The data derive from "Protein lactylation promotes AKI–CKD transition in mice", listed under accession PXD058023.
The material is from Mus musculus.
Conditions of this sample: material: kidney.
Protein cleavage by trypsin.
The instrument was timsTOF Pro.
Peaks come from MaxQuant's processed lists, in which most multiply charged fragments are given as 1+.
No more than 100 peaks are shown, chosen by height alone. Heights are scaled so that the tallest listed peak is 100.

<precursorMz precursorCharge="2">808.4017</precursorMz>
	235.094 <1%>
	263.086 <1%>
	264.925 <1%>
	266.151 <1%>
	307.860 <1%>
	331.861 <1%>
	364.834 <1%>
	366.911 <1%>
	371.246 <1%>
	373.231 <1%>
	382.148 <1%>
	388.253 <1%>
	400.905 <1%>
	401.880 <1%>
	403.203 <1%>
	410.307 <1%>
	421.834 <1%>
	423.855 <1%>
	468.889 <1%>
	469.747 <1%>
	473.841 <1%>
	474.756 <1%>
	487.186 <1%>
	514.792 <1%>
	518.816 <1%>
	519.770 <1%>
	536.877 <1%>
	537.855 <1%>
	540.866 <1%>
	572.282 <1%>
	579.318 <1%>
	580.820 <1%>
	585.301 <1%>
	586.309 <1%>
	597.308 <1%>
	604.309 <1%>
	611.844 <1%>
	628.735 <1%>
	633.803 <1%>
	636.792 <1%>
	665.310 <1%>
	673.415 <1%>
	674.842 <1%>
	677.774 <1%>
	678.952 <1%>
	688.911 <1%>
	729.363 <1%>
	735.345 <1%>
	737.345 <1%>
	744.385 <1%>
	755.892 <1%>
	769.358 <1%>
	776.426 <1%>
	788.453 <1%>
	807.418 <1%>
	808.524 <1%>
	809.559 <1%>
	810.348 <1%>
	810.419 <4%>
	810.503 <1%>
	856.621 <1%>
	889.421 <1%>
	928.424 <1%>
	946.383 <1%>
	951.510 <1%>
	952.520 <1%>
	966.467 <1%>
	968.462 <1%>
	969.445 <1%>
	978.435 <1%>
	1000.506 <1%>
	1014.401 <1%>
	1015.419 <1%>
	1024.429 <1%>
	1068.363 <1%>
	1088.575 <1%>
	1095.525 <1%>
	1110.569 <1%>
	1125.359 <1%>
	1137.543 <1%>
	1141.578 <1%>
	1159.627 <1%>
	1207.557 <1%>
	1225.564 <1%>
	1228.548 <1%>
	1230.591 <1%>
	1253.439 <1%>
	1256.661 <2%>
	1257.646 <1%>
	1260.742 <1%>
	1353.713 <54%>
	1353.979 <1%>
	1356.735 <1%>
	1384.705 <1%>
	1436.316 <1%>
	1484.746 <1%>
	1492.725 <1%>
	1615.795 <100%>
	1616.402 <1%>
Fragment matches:
y3 388.253
y5 673.415
y6 788.453
y7 951.510
y8 1088.575
y9 1159.627
y10 1256.661
y11 1353.713
y12 1484.746
b2 263.086
b9 1014.401
b10 1228.548
b12++ 735.345
y9-H2O 1141.578
b7-H2O 810.348
a2 235.094
precursor 1615.795
int. PPA 266.151
Proposed peptide: MMPPAHYDAK(+86.04)QLK
Conf.: 35%
Precursor neutral mass: 1614.789 Da